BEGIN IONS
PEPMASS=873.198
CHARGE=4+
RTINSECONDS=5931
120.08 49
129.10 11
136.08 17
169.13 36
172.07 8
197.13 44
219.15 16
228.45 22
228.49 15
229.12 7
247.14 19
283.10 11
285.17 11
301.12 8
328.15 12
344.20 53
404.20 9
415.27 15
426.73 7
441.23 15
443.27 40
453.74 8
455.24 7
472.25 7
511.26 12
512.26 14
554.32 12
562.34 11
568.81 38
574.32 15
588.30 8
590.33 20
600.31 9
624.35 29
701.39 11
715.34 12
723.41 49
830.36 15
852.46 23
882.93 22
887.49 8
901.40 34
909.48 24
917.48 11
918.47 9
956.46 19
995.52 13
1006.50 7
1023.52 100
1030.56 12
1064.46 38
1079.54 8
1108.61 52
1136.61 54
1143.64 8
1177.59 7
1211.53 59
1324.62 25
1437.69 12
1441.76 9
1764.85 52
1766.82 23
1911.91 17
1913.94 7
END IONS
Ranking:
  RQPELVEGNLPVFVFPTELIFYADDQSTHK (confidence 99%)
Modifications: none
Elemental formula: C161H241N39O48
Explained intensity: 85%
Species: Homo sapiens
Residues the ladder does not order: R1-Q2, P3-E4, P11-V14, P16-E18, S27-K30
Fragment assignments: 120.08 immonium F, 129.10 y1-H2O, 136.08 immonium Y, 169.13 PV-CO internal, 172.07 GN internal, 197.13 PV internal, 219.15 VF-CO internal, 229.12 VE internal, 247.14 VF internal, 283.10 EGN-H2O internal, 285.17 b2, 301.12 EGN internal, 328.15 PTE internal, 344.20 PVF internal, 426.73 b7 2+, 441.23 PTEL internal, 443.27 PVFV internal, 455.24 b8 2+, 472.25 y4, 511.26 b4, 512.26 b9 2+, 554.32 PTELI internal, 568.81 b10 2+, 590.33 PVFVF internal, 600.31 y5, 624.35 b5, 701.39 PTELIF internal, 715.34 y6, 723.41 b6, 830.36 y7, 852.46 b7, 882.93 y15 2+, 901.40 y8, 909.48 b8, 956.46 y16 2+, 995.52 a9, 1006.50 b9-NH3, 1023.52 b9, 1064.46 y9, 1108.61 a10, 1136.61 b10, 1177.59 y20 2+, 1211.53 y10, 1324.62 y11, 1437.69 y12, 1764.85 y15, 1911.91 y16

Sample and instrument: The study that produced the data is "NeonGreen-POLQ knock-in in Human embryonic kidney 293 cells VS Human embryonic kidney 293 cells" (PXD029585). The sample under study is from Homo sapiens. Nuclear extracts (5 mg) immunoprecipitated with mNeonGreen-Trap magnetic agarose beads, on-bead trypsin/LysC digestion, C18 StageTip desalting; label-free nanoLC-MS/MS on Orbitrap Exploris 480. Recorded for this sample: strain: HEK-293T; material: nuclear extract; extract: mNeonGreen-Trap immunoprecipitation. Proteolytic enzyme: trypsin. Data were collected with HCD fragmentation on Orbitrap Exploris 480.